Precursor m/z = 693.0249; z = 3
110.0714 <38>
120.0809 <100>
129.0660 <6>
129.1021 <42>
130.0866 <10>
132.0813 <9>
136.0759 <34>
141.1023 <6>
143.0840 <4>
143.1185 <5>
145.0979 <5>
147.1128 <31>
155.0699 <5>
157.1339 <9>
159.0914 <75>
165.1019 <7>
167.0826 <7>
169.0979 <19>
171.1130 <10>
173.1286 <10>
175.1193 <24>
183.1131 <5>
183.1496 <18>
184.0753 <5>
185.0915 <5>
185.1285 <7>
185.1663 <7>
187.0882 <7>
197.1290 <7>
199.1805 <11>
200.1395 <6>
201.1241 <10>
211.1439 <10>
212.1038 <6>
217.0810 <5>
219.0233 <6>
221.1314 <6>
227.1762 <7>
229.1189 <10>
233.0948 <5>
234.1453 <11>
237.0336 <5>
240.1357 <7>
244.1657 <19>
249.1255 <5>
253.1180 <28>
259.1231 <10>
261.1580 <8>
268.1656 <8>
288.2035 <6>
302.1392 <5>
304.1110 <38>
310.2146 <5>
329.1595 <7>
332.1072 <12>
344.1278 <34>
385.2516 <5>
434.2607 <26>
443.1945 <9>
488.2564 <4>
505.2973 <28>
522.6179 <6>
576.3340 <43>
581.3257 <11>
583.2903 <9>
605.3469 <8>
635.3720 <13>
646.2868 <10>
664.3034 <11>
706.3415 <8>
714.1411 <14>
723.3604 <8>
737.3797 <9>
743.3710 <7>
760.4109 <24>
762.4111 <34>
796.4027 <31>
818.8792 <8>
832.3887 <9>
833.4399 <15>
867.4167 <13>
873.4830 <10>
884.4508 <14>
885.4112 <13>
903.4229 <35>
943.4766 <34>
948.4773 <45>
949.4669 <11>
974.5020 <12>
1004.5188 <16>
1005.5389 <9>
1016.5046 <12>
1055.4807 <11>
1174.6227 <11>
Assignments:
| m/z | ion |
|---|---|
| 147.1128 | y(1) |
| 234.1453 | y(2) |
| 434.2607 | y(4) |
| 505.2973 | y(5) |
| 576.3340 | y(6) |
| 762.4111 | y(7) |
| 833.4399 | y(8) |
| 948.4773 | y(9) |
| 249.1255 | b(2) |
| 664.3034 | b(6) |
| 832.3887 | b(8) |
| 903.4229 | b(9) |
| 1016.5046 | b(10) |
| 129.1021 | y(1)-H2O |
| 130.0866 | y(1)-NH3 |
| 646.2868 | b(6)-H2O |
| 885.4112 | b(9)-H2O |
| 221.1314 | a(2) |
| 240.1357 | internal PAA |
| 329.1595 | internal AWA |
| 581.3257 | internal PAALLD |
| 120.0809 | F immonium |
| 159.0914 | W immonium |
Top hit: FTGTQEPAALLDAWAASLSK [99%]
Mods: none; Theoretical neutral mass: 2076.0528 Da; Explained intensity: 42%; Cleavages seen: 13 of 19; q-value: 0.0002; Source protein: 26S proteasome non-ATPase regulatory subunit 12 (LOC409880, A0A7M7R420); Protein's organism: Apis mellifera; Stretches of unproven order: F1-T2, G3-E6, P7-A8, S17-L18

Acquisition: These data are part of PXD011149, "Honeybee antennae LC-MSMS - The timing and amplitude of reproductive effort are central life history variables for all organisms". The sample derives from Apis mellifera. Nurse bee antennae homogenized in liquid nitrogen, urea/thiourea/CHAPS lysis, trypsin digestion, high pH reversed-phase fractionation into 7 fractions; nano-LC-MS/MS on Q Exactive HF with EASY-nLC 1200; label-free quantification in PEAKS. Digestion was done with trypsin.